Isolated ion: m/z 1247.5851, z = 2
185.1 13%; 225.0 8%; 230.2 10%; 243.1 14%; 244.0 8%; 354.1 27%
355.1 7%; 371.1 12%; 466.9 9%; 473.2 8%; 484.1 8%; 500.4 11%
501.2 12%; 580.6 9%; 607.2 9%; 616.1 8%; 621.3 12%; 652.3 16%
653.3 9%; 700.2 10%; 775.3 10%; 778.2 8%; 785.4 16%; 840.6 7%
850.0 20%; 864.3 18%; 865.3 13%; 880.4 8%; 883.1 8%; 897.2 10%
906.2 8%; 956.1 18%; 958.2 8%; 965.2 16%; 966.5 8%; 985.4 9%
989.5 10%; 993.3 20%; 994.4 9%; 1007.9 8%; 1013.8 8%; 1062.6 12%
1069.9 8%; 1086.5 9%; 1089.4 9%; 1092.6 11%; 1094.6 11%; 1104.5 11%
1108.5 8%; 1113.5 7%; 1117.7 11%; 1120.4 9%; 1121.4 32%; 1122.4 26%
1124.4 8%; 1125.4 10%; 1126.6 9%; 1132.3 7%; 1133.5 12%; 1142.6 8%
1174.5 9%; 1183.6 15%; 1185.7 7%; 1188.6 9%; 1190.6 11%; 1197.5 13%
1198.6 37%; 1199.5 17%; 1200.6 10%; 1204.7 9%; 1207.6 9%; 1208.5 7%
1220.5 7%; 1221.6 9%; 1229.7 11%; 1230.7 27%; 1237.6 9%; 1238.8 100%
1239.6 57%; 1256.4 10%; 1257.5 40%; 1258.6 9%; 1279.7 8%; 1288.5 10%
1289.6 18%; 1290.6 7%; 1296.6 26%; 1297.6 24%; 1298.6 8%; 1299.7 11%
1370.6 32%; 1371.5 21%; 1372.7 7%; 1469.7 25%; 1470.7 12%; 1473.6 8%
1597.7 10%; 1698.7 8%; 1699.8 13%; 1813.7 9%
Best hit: QNQFYDTQVIK(+8.01)QENESGYER(+10.01)
How sure: 0.99
Mods: a heavy SILAC label on K11 and a heavy SILAC label on R20
Molecular formula: C94[13C]12H158N24[15N]6O39
Error: +1.2 ppm
Protein: Heterogeneous nuclear ribonucleoprotein U-like protein 1 (HNRNPUL1, Q9BUJ2)
Position in protein: 107-126
Residues the ladder does not order: F4-Y5, N14-E15, S16-E19
Peak labels:
y1 185.1
b2-H2O 225.0
b2 243.1
b3-NH3 354.1
b3-NH3 isotope 355.1
b3 371.1
b4-NH3 501.2
y5 621.3
b6-H2O 778.2
y14²⁺ 850.0
y7 864.3
b7-NH3 880.4
b7 897.2
y8 993.3
y8 isotope 994.4
y17²⁺ 1062.6
y9 1121.4
y9 isotope 1122.4
b9 1124.4
y19²⁺ 1183.6
b10-NH3 1220.5
b10 1237.6
prec-H2O²⁺ 1238.8
y10 1257.5
y10 isotope 1258.6
y11 1370.6
y11 isotope 1371.5
y12 1469.7
y12 isotope 1470.7
y13 1597.7
y14 1698.7
y15 1813.7

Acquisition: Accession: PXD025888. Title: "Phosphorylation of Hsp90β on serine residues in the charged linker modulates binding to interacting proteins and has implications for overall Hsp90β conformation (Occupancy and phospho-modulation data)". Taxonomy: Homo sapiens. Run on Orbitrap Fusion. Fragments were measured at unit resolution, so match them within 0.5 m/z.